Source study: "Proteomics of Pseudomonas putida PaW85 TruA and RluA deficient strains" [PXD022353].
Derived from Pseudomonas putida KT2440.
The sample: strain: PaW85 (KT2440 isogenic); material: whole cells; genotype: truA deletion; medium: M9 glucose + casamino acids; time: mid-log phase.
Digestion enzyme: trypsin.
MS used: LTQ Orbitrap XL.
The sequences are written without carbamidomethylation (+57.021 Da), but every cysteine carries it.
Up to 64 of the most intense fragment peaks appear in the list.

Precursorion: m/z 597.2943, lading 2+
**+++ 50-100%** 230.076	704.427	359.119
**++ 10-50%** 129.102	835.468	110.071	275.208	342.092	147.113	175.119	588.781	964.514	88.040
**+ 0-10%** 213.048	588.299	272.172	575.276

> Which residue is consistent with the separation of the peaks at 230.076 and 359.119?
Observed 129.043, residue mass 129.043, matched to glutamate (E).

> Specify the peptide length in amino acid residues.
Residue count: 11.

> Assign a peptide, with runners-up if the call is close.
1. DNEMGTTAVKK [99%]

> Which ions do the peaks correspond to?
y1 at 147.11; y2 at 275.21; y7 at 704.43; y8 at 835.47; y9 at 964.51; b2 at 230.08; b3 at 359.12; y1-H2O at 129.10; b2-NH3 at 213.05; b3-NH3 at 342.09; a1 at 88.04; prec-NH3²⁺ at 588.78

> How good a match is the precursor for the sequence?
The error is -1.5 ppm relative to the theoretical m/z of 597.2952.